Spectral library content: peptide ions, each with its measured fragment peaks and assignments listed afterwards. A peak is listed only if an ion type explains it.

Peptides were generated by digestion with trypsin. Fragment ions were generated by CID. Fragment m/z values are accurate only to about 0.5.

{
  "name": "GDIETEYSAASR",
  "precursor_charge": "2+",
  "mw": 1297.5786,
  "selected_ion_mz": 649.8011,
  "moz": [262.2, 333.2, 404.4, 405.4, 415.3, 491.4, 492.4, 498.2, 507.5, 516.2, 517.2, 563.8, 627.4, 628.3, 636.3, 637.4, 641.0, 783.3, 784.3, 790.4, 791.4, 808.4, 809.4, 877.4, 884.5, 885.5, 895.4, 966.3, 967.4, 1013.6, 1014.4, 1019.5, 1020.5, 1037.4, 1038.5, 1124.5, 1125.4],
  "abundance": [8, 12, 16, 4, 6, 27, 3, 3, 3, 6, 2, 4, 17, 5, 2, 5, 100, 15, 3, 7, 2, 15, 6, 2, 27, 8, 13, 7, 3, 12, 4, 6, 2, 13, 7, 7, 3],
  "label": ["y2", "y3", "y4", "y4 M+1", "b4", "y5", "y5 M+1", "b5-H2O", "y9++", "b5", "b5 M+1", "y10++", "b6-H2O", "b6-H2O M+1", "y6-H2O", "y6-NH3", "precursor-H2O++", "y7", "y7 M+1", "b7-H2O", "b7-H2O M+1", "b7", "b7 M+1", "b8-H2O", "y8", "y8 M+1", "b8", "b9", "b9 M+1", "y9", "y9 M+1", "b10-H2O", "b10-H2O M+1", "b10", "b10 M+1", "b11", "b11 M+1"]
}
Certainty: 0.90

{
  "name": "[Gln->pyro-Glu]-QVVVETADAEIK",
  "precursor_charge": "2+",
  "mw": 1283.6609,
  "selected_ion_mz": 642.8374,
  "moz": [260.1, 282.2, 310.2, 381.3, 389.2, 409.2, 460.3, 479.3, 488.3, 538.1, 575.3, 629.4, 633.8, 692.4, 710.2, 729.5, 747.4, 825.6, 858.5, 876.5, 896.5, 957.6, 975.7, 1007.6, 1025.6, 1120.5, 1138.7],
  "abundance": [8, 2, 15, 15, 5, 36, 7, 20, 5, 26, 25, 2, 100, 19, 8, 2, 76, 2, 26, 100, 6, 3, 17, 4, 13, 2, 18],
  "label": ["y2", "a3", "b3", "a4", "y3", "b4", "y4", "y9-H2O++", "y9++", "y10++ or b5", "y5", "y6-NH3", "precursor-H2O++", "b7-H2O", "b7", "y7-H2O", "y7", "b8", "y8-H2O", "y8", "b9", "y9-H2O", "y9", "b10-H2O", "b10", "b11-H2O", "b11"]
}
Certainty: 0.99

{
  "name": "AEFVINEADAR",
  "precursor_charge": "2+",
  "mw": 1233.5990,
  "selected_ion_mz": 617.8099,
  "moz": [348.3, 361.3, 432.3, 447.2, 517.9, 608.6, 675.4, 676.6, 788.5, 789.7, 803.5, 874.5, 887.6, 972.4, 1034.8],
  "abundance": [22, 48, 46, 40, 100, 65, 60, 21, 82, 24, 24, 29, 51, 16, 31],
  "label": ["b3", "y3", "y4", "b4", "y9++", "precursor-H2O++", "y6", "y6 M+1", "y7", "y7 M+1", "b7", "b8", "y8", "b9-NH3", "y9"]
}
Certainty: 0.99

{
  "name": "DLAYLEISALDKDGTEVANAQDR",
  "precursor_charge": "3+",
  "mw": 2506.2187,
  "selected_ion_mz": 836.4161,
  "moz": [586.5, 588.6, 667.0, 724.8, 753.2, 773.3, 803.7, 818.2, 819.0, 845.3, 859.0, 905.4, 908.5, 917.6, 944.1, 1045.4, 1109.5, 1204.6],
  "abundance": [7, 11, 19, 12, 19, 24, 31, 100, 44, 30, 79, 17, 17, 50, 13, 40, 41, 13],
  "label": ["y5-NH3", "y11++", "b12++", "b13++", "b14++", "y7", "b15++", "b7", "b7 M+1", "y16++", "b16-H2O++", "b8", "b17-H2O++", "b17++", "b18-H2O++", "b20++", "b21++", "b11"]
}
Certainty: 0.99